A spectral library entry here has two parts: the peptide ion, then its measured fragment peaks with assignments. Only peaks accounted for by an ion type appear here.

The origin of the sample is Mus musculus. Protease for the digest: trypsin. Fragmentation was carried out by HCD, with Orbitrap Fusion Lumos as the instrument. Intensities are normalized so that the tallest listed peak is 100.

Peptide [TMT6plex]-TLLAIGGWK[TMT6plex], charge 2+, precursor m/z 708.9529
228.134 9 IGG internal
230.170 100 whole tag
303.223 11 a1
331.218 34 b1
376.276 96 y1
416.307 13 a2
444.302 38 b2
529.391 10 a3
557.387 54 b3
619.374 10 y3
628.424 59 b4
676.398 63 y4
699.945 7 parent-18(2+)
741.508 26 b5
789.482 35 y5
798.529 12 b6
860.519 44 y6
973.602 24 y7
1086.687 16 y8
Confidence in the match: almost certain, 99%

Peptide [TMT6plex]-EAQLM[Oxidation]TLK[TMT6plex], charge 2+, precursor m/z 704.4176
230.170 16 whole tag
331.218 5 a1
359.213 10 b1
376.276 12 y1
402.255 3 a2
430.250 8 b2
489.360 9 y2
530.314 5 a3
558.309 17 b3
573.381 2 y3-17
590.408 8 y3
643.398 8 a4
671.393 9 b4
672.419 100 parent-64(2+)
673.445 12 y4-64
754.430 6 b5-64
786.529 6 y5-64
855.478 5 b6-64
914.587 3 y6-64
968.561 3 b7-64
985.624 8 y7-64
Confidence in the match: almost certain, 99%

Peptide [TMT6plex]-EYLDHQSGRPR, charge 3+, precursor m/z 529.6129
136.076 2 imm(Y)
157.108 3 y1-18
175.119 4 y1
230.170 6 whole tag
253.093 2 DH internal
255.145 4 y2-17
266.125 4 HQ internal
272.172 8 y2
331.218 3 a1
350.696 3 y6(2+)
359.213 12 b1
410.713 6 y7-17(2+)
419.226 44 y7(2+)
444.227 8 b5(2+)
468.268 4 y4-17
485.294 3 y4
494.282 4 a2
508.256 5 b6(2+)
522.276 18 b2
523.609 8 parent-18(3+)
523.938 9 parent-17(3+)
554.315 2 y5-18
555.299 18 y5-17
572.326 15 y5
606.300 3 y10-17(2+)
607.365 3 a3
614.813 3 y10(2+)
635.360 11 b3
683.358 17 y6-17
700.385 12 y6
750.386 100 b4
820.417 4 y7-17
837.443 3 y7
859.450 3 a5
869.435 2 b5-18
887.445 7 b5
935.443 3 y8-17
Confidence in the match: almost certain, 99%

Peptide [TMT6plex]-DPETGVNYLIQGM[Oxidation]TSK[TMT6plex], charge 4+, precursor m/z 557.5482
136.075 38 imm(Y)
186.087 5 QG internal
230.170 25 whole tag
242.150 7 IQ internal
249.159 10 YL-28 internal
250.118 20 NY-28 internal
277.155 8 YL internal
278.113 17 NY internal
299.171 5 IQG internal
345.197 57 b1
376.275 52 y1
391.197 22 NYL internal
442.250 21 b2
463.308 49 y2
543.297 12 a3
546.345 6 y3-18
564.355 42 y3
571.292 46 b3
644.345 7 a4
647.392 7 y4-64
654.329 12 b4-18
672.339 19 b4
701.366 7 a5
704.414 38 y5-64
711.350 21 b5-18
711.392 4 y4
729.361 100 b5
750.401 9 y5-18
768.411 22 y5
800.435 12 a6
828.430 23 b6
832.471 16 y6-64
878.464 5 y6-18
879.450 4 y6-17
896.469 9 y6
942.472 23 b7
945.554 8 y7-64
1105.534 5 b8
Confidence in the match: almost certain, 99%

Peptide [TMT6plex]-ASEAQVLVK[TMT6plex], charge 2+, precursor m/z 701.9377
200.103 2 AQ internal
230.170 76 whole tag
273.212 17 a1
288.119 3 SEA internal
299.171 3 AQV internal
301.207 26 b1
360.244 6 a2
376.276 74 y1
388.240 16 b2
416.177 3 SEAQ internal
475.344 38 y2
489.287 15 a3
499.271 3 b3-18
517.282 43 b3
560.324 6 a4
588.319 34 b4
588.428 46 y3
687.497 24 y4
688.383 18 a5
692.932 12 parent-18(2+)
693.425 10 parent-17(2+)
716.378 100 b5
787.452 14 a6
797.435 2 b6-18
798.529 6 y5-17
815.446 80 b6
815.555 16 y5
886.592 24 y6
900.534 5 a7
928.530 67 b7
999.599 2 a8
1015.635 7 y7
1027.598 41 b8
1102.666 29 y8
Confidence in the match: almost certain, 99%